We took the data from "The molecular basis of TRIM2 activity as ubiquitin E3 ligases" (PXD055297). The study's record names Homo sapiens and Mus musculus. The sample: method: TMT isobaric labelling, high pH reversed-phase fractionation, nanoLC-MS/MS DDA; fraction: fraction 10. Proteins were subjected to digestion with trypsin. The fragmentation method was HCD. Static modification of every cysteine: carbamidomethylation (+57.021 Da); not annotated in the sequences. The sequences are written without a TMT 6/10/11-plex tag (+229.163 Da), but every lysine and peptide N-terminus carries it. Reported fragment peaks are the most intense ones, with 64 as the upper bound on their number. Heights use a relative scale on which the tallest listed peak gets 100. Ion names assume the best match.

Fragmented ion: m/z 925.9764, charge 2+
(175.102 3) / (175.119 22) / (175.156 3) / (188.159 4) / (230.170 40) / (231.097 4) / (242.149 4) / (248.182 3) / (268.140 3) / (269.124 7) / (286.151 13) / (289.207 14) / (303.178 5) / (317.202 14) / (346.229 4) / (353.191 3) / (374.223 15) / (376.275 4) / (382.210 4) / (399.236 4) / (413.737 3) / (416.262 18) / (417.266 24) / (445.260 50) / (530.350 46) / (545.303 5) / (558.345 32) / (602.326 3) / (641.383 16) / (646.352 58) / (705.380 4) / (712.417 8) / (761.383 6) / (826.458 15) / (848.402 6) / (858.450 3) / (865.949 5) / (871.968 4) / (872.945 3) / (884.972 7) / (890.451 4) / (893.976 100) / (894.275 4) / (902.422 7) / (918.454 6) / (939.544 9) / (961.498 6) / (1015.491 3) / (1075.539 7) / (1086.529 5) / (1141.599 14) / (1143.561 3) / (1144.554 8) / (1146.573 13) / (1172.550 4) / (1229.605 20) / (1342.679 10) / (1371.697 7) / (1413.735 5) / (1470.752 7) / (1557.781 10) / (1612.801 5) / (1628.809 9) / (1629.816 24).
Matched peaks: 175.119: y1 +R | 303.178: y2 +Q | 416.262: y3 +I | 545.303: y4 +E | 646.352: y5 +T | 761.383: y6 +D | 848.402: y7 +S | 961.498: y8 +L | 1075.539: y9 +N | 1146.573: y10 +A | 317.202: b1 +S | 374.223: b2 +G | 445.260: b3 +A | 558.345: b4 +I | 705.380: b5 +M[Oxidation] | 890.451: b7 +AN | 286.151: y2-NH3 | 399.236: y3-NH3 | 1229.605: y11-CH4SO | 1413.735: y13-CH4SO | 1470.752: y14-CH4SO | 641.383: b5-CH4SO | 712.417: b6-CH4SO | 826.458: b7-CH4SO | 939.544: b8-CH4SO | 1141.599: b10-CH4SO | 1371.697: b12-CH4SO | 289.207: a1 | 346.229: a2 | 417.266: a3 | 530.350: a4 | 893.976: prec-CH4SO++ | 231.097: int(TE) | 242.149: int(IQ) | 230.170: whole tag
Top candidate: SGAIM[Oxidation]ANLSDTEIQR
Estimated confidence: near certain
Lower-ranked matches: none
Modified residues: oxidation on M5
Calculated monoisotopic mass: 1849.9407 Da
Mass error: -1.3 ppm
Intensity explained: 80%
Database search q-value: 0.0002
Observed mass: 1849.938 Da
Residues the ladder does not order: none